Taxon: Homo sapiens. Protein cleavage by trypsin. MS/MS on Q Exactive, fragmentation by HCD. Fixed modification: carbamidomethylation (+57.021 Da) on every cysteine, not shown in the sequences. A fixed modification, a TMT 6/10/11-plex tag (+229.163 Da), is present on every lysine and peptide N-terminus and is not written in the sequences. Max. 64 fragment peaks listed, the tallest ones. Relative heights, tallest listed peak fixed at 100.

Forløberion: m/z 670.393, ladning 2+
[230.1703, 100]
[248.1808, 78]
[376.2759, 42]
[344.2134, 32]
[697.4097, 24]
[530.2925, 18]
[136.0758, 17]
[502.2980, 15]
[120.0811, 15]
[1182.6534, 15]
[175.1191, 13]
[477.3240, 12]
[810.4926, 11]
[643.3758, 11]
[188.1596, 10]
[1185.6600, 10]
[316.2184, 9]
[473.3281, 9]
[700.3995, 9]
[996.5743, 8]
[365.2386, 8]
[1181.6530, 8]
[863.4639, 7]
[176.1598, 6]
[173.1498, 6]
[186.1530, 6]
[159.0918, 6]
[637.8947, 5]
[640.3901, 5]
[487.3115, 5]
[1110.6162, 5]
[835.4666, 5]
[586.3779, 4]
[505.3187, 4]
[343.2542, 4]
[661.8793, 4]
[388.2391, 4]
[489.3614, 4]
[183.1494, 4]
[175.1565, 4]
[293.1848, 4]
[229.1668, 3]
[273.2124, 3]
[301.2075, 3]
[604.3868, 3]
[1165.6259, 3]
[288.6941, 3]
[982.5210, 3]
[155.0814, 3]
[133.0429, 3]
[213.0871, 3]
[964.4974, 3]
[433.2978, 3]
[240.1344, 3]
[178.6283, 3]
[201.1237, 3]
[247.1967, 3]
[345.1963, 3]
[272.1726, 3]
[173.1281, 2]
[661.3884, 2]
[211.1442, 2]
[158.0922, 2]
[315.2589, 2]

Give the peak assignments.
136.08  immonium Y
159.09  immonium W
230.17  cleaved tag
316.22  a1
344.21  b1
376.28  y1
477.32  y2
502.30  a2
530.29  b2
640.39  y3
643.38  b3
661.39  precursor-H2O++
661.88  precursor-NH3++
697.41  y4
700.40  b4
810.49  y5
835.47  a5
863.46  b5
996.57  y6

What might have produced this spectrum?
NWLGYTK
Estimated confidence: 0.99